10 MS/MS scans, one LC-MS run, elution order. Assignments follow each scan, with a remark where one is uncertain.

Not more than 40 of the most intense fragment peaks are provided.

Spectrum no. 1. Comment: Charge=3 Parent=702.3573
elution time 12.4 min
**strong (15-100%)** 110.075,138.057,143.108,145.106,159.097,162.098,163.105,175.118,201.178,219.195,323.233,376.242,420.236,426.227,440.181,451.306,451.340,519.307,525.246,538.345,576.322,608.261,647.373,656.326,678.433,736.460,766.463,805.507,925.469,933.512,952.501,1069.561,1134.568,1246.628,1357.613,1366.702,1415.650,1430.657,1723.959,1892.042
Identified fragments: y4 766.463 | b1 420.236 | b2 519.307 | b3 576.322 | b4 647.373 | b7 933.512
Best candidate: [iTRAQ8plex]-DVGASQAQMM[Oxidation]SDIK[iTRAQ8plex] - 0.50; or [iTRAQ8plex]-DVGASQAQM[Oxidation]MSDIK[iTRAQ8plex] - 0.40

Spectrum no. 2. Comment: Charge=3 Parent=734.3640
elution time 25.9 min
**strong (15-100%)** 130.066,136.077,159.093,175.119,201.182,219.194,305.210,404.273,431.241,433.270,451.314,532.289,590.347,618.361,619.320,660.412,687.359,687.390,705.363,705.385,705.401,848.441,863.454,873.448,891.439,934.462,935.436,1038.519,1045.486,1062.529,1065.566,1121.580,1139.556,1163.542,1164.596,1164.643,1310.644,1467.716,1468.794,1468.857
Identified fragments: y1 175.119 | y4 431.241 | y5 532.289 | y6 619.320 | y9 934.462 | y10 1062.529 | y11 1163.542 | y12 1310.644 | b1 433.270 | b3 618.361 | b4 705.385 | b6 1038.519 | y10-NH3 1045.486 | b5-H2O 873.448 | b7-H2O 1121.580 | a3 590.347 | imm W 159.093
Best candidate: [iTRAQ8plex]-QGQSWFTQSLDSTGQAR - 0.99

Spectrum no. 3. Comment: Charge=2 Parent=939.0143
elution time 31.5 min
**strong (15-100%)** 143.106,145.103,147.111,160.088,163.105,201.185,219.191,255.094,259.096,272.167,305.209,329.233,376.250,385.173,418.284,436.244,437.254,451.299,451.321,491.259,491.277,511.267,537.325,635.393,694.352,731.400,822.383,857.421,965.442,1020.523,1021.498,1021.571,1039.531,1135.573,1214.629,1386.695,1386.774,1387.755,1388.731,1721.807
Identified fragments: y8 1039.531 | y11 1386.695 | b1 376.250 | b2 491.277 | y8-H2O 1021.498 | y8-H2O(2+) 511.267
Best candidate: [iTRAQ8plex]-ADPIHWTSLEFTR - 0.90

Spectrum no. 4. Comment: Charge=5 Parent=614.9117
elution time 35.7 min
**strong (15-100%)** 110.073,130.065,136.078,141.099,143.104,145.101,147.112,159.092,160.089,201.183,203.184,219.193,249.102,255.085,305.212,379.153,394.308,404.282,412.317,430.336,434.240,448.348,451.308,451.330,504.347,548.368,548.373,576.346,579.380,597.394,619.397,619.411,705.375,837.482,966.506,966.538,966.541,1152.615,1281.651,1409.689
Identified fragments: y2 548.373 | y3 619.411 | b2 576.346 | b6 966.538 | b7 1152.615 | b8 1281.651 | imm H 110.073 | imm Y 136.078 | imm W 159.092 | cleaved tag 305.212
Best candidate: [iTRAQ8plex]-RDVYGAWEQYLGLEHTDNAPK[iTRAQ8plex] - 0.90

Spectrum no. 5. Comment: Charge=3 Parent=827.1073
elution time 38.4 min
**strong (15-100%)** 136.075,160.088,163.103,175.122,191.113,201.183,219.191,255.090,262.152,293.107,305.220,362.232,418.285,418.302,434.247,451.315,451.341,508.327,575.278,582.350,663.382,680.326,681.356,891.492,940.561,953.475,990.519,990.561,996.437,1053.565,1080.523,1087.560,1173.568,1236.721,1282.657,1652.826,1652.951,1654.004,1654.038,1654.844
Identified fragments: y1 451.315 | y2 582.350 | y6 940.561 | b4 681.356 | b8 1080.523
Best candidate: [iTRAQ8plex]-SAMSAAEQSLSTAGSTLMK[iTRAQ8plex] - 0.90

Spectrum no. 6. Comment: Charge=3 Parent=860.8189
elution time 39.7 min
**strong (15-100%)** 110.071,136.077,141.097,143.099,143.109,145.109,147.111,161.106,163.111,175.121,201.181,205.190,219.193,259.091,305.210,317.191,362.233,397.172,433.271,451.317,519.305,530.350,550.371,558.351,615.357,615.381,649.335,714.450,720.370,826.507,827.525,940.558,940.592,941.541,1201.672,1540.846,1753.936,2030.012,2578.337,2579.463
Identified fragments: y1 451.317 | y4 826.507 | y5 941.541 | y12 1753.936 | b1 362.233 | b3 558.351 | b4 615.381 | b5 714.450 | b6 827.525 | b12 1540.846 | a3 530.350 | imm H 110.071
Best candidate: [iTRAQ8plex]-GPVGVILFNHSDVDFEVK[iTRAQ8plex] - 0.99

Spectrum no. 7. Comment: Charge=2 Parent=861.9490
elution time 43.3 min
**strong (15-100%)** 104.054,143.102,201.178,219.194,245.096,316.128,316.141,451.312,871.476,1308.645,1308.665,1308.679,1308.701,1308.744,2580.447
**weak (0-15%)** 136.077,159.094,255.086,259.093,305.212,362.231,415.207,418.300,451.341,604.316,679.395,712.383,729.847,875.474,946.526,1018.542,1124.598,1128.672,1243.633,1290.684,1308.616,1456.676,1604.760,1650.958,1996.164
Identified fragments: y10 1124.598 | y12 1308.679 | b2 245.096 | b3 316.128 | b4 415.207 | y12-H2O 1290.684 | imm M 104.054
Best candidate: [Acetyl]-AMAVPSSSESLVFTVR - 0.90

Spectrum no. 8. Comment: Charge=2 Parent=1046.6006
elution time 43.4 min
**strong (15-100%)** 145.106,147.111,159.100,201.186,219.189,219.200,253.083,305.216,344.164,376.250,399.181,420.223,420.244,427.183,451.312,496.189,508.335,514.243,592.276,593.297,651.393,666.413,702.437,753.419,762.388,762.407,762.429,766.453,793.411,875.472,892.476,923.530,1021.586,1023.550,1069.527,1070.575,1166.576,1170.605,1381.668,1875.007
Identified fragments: y1 451.312 | y2 508.335 | y4 666.413 | y7 923.530 | b1 420.244 | b3 592.276 | b5 762.388 | b6 875.472
Best candidate: [iTRAQ8plex]-DGDVALFFGLSGTGK[iTRAQ8plex] - 0.99

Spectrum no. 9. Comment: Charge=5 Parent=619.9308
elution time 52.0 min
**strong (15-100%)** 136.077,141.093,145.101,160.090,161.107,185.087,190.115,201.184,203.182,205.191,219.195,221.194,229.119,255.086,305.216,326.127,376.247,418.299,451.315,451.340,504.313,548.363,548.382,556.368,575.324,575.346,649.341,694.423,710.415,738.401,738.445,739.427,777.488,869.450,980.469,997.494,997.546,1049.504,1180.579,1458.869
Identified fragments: y1 451.315 | y2 548.363 | b3 649.341 | b8 1180.579
Best candidate: [iTRAQ8plex]-TQDSEDSLVVLESGEALLEVEPK[iTRAQ8plex] - 0.60

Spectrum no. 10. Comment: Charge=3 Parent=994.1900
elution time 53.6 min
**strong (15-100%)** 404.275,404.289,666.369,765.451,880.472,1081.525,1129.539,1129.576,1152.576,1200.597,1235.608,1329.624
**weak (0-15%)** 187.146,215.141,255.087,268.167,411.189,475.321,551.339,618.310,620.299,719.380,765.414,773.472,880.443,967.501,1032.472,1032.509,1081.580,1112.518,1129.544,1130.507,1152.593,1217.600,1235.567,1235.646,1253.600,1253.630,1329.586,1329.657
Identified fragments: y4 620.299 | y5 719.380 | y8 1032.509 | y9 1129.544 | y10 1200.597 | y11 1329.624 | b1 404.275 | b2 551.339 | b3 666.369 | b4 765.451 | b5 880.472 | b6 967.501 | b7 1081.525 | b8 1152.576 | b9 1253.630 | y9-NH3 1112.518 | b9-H2O 1235.608 | int(TI) 215.141 | int(PPSE) 411.189
Best candidate: [iTRAQ8plex]-VFDVDSNATIATLEAPPSEVWQMR - 0.99

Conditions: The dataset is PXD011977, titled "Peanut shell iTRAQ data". The specimen is from Arachis hypogaea. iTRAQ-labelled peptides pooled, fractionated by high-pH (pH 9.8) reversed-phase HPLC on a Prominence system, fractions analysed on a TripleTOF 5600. Conditions of this sample: run type: fraction series; material: shell; extract: high-pH reversed-phase peptide fraction; itraq channels: mixed treatment conditions. The protein sample was treated with trypsin for digestion. Data were collected on TripleTOF 5600.